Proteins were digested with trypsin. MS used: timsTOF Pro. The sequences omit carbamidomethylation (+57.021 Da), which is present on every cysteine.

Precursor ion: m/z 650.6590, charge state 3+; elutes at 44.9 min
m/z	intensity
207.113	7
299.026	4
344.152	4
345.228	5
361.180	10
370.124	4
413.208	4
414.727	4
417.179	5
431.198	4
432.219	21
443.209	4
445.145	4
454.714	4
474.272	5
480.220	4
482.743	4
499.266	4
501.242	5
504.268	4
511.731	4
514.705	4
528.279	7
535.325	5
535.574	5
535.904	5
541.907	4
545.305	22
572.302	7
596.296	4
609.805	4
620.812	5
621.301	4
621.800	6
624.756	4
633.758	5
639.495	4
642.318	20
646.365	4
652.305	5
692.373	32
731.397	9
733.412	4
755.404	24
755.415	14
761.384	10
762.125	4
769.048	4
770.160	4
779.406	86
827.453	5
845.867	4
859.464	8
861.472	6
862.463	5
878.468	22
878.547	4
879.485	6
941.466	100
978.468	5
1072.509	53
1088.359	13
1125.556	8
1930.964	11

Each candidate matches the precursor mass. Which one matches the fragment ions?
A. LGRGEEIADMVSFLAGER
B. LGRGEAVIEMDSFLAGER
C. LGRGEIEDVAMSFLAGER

Answer: A

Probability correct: 99%
Peak annotations:
| m/z | ion |
|---|---|
| 344.152 | y3-NH3 |
| 361.180 | y3 |
| 417.179 | internal ADMV |
| 431.198 | internal IADM |
| 432.219 | y4 |
| 528.279 | y5-NH3 |
| 545.305 | y5 |
| 620.812 | b12-H2O++ |
| 621.301 | b12-NH3++ |
| 642.318 | b6 |
| 692.373 | y6 |
| 755.404 | b7 |
| 761.384 | y7-H2O |
| 779.406 | y7 |
| 878.468 | y8 |
| 941.466 | b9 |
| 1072.509 | b10 |